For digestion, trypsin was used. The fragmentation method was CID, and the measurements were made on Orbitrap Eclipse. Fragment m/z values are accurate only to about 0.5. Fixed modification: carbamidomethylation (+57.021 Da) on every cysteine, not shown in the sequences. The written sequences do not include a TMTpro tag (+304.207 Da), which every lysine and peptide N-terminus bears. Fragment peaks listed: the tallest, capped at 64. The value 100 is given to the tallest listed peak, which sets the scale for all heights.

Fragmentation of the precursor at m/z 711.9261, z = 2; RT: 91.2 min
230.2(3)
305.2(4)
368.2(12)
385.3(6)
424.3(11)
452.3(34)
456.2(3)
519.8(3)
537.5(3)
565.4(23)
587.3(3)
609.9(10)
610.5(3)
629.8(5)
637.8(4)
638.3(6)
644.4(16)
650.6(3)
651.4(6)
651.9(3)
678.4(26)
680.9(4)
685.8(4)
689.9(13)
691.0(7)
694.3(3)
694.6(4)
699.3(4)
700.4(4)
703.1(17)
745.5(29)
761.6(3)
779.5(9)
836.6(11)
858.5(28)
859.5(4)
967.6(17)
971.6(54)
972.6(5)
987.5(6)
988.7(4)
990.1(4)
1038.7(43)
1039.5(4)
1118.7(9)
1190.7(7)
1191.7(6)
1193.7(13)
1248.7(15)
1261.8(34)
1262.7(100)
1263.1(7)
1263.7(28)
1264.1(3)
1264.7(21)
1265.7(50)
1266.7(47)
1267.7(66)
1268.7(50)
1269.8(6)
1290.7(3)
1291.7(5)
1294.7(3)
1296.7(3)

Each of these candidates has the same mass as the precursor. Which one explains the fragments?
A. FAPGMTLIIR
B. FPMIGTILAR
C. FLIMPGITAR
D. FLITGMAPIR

Candidate D, FLITGMAPIR. Matches among the b and y ions: 3 for A, 3 for B, 7 for C and 15 for D.

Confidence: high, 99%
Peak identities: y3-NH3 = 368.2, y3 = 385.3, a1 = 424.3, b1 = 452.3, y4 = 456.2, a2 = 537.5, b2 = 565.4, y5 = 587.3, y6 = 644.4, a3 = 650.6, b3 = 678.4, p-H2O²⁺ = 703.1, y7 = 745.5, b4-H2O = 761.6, b4 = 779.5, b5 = 836.6, y8 = 858.5, y8 iso1 = 859.5, b6 = 967.6, y9 = 971.6, y9 iso1 = 972.6, b7 = 1038.7, b7 iso1 = 1039.5, b8-NH3 = 1118.7, b9 = 1248.7